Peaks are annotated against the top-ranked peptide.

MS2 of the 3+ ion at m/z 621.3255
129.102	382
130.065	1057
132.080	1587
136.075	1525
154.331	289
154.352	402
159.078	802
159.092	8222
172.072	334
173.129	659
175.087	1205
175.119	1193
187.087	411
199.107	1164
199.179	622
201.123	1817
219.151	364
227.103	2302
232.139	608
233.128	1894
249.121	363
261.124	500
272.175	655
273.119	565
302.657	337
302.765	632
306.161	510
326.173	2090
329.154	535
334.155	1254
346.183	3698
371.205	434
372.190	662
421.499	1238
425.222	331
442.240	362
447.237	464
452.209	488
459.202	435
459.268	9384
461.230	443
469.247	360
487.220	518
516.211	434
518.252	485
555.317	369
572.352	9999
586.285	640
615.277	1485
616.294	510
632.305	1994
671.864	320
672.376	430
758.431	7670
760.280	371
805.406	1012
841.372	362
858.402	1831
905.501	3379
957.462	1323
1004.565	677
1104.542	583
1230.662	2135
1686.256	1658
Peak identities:
mz,ion
175.119,y1 +R
232.139,y2 +G
346.183,y3 +N
459.268,y4 +I
572.352,y5 +L
758.431,y6 +W
905.501,y7 +F
1004.565,y8 +V
1230.662,y10 +PE
201.123,b2 +VT
372.190,b4 +GN
469.247,b5 +P
632.305,b6 +Y
858.402,b8 +PE
957.462,b9 +V
1104.542,b10 +F
329.154,y3-NH3
442.240,y4-NH3
555.317,y5-NH3
371.205,y6-NH3++
452.209,b5-NH3
615.277,b6-NH3
841.372,b8-NH3
173.129,a2
159.078,internal TG
172.072,internal GN
199.107,internal PE-CO
227.103,internal PE
233.128,internal PY-CO
261.124,internal PY
273.119,internal TGN
306.161,internal FW-CO
326.173,internal PEV
334.155,internal FW
447.237,internal FWL
487.220,internal PYPE
586.285,internal PYPEV
136.075,imm Y
159.092,imm W
Candidate: VTGNPYPEVFWLINGR
Confidence: 99%
Modified residues: none
Formula: C88H128N22O23
Intensity explained: 82%
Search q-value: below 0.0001
From protein: Titin (sls, Q9I7U4)
Residues: 395-410
Species: Drosophila melanogaster
Measured neutral mass: 1860.955 Da

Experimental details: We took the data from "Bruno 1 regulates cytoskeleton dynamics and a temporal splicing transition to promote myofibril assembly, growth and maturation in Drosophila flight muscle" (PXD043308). The origin of the sample is Drosophila melanogaster. Sample details: material: flight muscle. Digest: trypsin. Measured on Q Exactive HF (HCD).